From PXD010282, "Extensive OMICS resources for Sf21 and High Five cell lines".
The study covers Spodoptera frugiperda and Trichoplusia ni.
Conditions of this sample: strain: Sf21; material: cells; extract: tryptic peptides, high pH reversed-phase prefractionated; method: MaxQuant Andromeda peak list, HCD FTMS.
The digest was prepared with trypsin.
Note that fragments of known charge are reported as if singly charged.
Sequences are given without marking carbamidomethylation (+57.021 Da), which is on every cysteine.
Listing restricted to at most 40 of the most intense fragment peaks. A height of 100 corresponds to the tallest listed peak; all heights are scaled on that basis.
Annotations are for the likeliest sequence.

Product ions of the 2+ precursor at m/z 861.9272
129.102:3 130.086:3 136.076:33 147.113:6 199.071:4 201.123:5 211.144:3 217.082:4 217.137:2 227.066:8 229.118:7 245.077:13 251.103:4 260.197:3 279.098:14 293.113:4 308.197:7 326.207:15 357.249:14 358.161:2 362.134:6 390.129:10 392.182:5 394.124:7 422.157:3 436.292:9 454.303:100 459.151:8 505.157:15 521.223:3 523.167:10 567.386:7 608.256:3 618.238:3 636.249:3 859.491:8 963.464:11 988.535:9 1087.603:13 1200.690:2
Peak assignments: 129.102: y1-18, 130.086: y1-17, 136.076: Y immonium, 147.113: y1, 201.123: internal DI-28, 211.144: internal LP, 217.082: a2, 227.066: b2-18, 229.118: internal DI, 245.077: b2, 251.103: internal DY-28, 260.197: y2, 279.098: internal DY, 293.113: internal EY, 308.197: internal LPP, 357.249: y3, 390.129: b3-18, 392.182: internal YDI, 394.124: internal DYD, 422.157: internal EYE, 436.292: y4-18, 454.303: y4, 505.157: b4-18, 521.223: internal VEYE, 523.167: b4, 567.386: y5, 608.256: a5, 618.238: b5-18, 636.249: b5, 859.491: y7, 988.535: y8, 1087.603: y9, 1200.690: y10
What it could be:
1. EDYDIVEYELPPLK, probability 0.99
Modified residues: none
Formula: C80H119N15O27
Mass error: -0.1 ppm
Share of listed intensity explained: 88%
Bonds covered: 10 of 13
Residues whose order the peaks leave open: E1-D2, Y3-D4, Y8-E9